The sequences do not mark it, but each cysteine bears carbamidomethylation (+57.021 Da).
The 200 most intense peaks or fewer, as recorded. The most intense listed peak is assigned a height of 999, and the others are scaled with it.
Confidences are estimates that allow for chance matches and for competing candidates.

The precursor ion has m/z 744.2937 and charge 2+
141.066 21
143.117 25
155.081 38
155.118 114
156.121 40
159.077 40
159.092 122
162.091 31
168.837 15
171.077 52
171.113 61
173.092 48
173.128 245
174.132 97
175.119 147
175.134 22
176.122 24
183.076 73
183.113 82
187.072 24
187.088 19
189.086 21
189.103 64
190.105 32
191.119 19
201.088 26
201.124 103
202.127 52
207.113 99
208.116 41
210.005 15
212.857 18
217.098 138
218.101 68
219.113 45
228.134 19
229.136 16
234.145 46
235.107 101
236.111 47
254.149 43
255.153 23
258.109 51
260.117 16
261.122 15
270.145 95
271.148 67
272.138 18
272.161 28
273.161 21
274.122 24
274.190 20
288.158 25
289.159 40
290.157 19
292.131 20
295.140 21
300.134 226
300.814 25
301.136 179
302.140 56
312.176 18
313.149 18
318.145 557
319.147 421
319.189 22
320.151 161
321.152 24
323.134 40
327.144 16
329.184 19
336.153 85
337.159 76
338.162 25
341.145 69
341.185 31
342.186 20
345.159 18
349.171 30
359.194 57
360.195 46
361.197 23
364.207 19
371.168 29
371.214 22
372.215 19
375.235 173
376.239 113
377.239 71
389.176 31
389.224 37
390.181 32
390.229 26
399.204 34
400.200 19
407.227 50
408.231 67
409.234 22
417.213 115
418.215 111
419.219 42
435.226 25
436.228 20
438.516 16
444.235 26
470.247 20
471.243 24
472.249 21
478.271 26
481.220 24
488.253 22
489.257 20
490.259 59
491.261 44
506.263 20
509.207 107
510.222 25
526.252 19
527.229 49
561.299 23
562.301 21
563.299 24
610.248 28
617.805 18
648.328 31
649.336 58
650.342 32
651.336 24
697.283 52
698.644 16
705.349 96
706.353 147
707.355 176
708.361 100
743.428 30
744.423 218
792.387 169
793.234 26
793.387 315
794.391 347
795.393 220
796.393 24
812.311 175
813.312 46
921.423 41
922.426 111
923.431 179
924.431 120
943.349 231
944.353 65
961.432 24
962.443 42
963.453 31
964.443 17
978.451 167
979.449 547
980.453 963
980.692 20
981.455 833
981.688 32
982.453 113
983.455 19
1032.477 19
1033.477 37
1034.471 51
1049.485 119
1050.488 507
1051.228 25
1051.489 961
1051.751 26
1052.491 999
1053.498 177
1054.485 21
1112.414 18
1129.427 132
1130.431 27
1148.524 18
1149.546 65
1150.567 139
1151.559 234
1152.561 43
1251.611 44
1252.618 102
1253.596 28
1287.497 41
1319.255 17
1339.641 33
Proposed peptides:
  EAGTWMDSTCDSK | 90%
Mods: only the fixed ones | Chemical formula: C59H90N16O25S2 | Calculated monoisotopic mass: 1486.5704 Da | Mass error: +1.6 ppm | Intensity explained: 9% | Backbone bonds with an ion: 10 of 12 | From protein: Macrophage mannose receptor 1 (Mrc1, D3ZD31) | Location: 1068-1080 | Species: Rattus norvegicus | Precursor neutral mass: 1486.573 Da
Matched peaks:
* 234.145 = y2
* 349.171 = y3
* 509.207 = y4
* 610.248 = y5
* 697.283 = y6
* 812.311 = y7
* 943.349 = y8
* 1129.427 = y9
* 1287.497 = y11
* 201.088 = b2
* 258.109 = b3
* 1112.414 = y9-NH3
* 183.076 = b2-H2O
* 341.145 = b4-H2O
* 527.229 = b5-H2O
* 173.092 = a2
* 159.092 = W immonium
* 813.312 = y7 isotope
* 944.353 = y8 isotope
* 1130.431 = y9 isotope

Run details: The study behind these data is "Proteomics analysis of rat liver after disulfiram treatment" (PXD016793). Species: Rattus norvegicus. Conditions of this sample: strain: Sprague-Dawley; material: liver; treatment: disulfiram; dose: 100 mg/kg body weight; medium: standard diet; time: 12 weeks. The proteins had been digested by trypsin. Fragmentation by HCD; spectra measured on Q Exactive.